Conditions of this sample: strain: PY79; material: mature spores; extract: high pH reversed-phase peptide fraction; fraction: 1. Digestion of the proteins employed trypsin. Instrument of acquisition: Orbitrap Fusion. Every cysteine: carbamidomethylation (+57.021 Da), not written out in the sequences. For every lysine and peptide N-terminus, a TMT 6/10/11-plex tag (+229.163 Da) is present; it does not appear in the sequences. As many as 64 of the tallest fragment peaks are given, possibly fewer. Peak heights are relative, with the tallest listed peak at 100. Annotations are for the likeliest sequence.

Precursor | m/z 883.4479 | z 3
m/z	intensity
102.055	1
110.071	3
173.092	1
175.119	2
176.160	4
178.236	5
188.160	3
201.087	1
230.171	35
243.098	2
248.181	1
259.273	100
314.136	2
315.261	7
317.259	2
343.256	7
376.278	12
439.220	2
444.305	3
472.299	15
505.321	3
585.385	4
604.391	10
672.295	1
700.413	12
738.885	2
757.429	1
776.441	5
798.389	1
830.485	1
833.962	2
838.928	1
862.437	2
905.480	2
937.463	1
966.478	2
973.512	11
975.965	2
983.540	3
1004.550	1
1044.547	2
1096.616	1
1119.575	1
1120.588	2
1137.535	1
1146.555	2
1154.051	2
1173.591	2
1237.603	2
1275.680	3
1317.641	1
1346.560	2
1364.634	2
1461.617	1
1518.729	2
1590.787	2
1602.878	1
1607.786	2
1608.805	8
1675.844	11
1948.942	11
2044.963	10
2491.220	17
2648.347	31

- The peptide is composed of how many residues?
  20 residues in total.

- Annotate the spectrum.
  - y1 +K, 376.278
- y2 +E, 505.321
- y3 +V, 604.391
- y5 +GD, 776.441
- y6 +E, 905.480
- y7 +V, 1004.550
- y8 +D, 1119.575
- y9 +R, 1275.680
- y13, 1675.844
- y16 +GTD, 1948.942
- b1 +L, 343.256
- b2 +E, 472.299
- b3 +I, 585.385
- b4 +N[Deamidated], 700.413
- b5 +G, 757.429
- b7 +TD, 973.512
- b8 +A, 1044.547
- b9 +E, 1173.591
- b17, 2044.963
- y15-H2O 2+, 937.463
- a1, 315.261
- a2, 444.305
- precursor, 2648.347
- immonium E, 102.055
- tag ion, 230.171
- y8 13C, 1120.588

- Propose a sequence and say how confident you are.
  1) LEIN[Deamidated]GTDAEAERDVEGDVEK | 0.99

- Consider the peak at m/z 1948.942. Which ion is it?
  At m/z 1948.942: y16, corresponding to the last 16 residues (GTDAEAERDVEGDVEK), charge 1+.

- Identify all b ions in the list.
  b1, b2, b3, b4, b5, b7, b8, b9 and b17.

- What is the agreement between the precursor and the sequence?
  With a calculated m/z of 883.4483, the error comes to -0.4 ppm.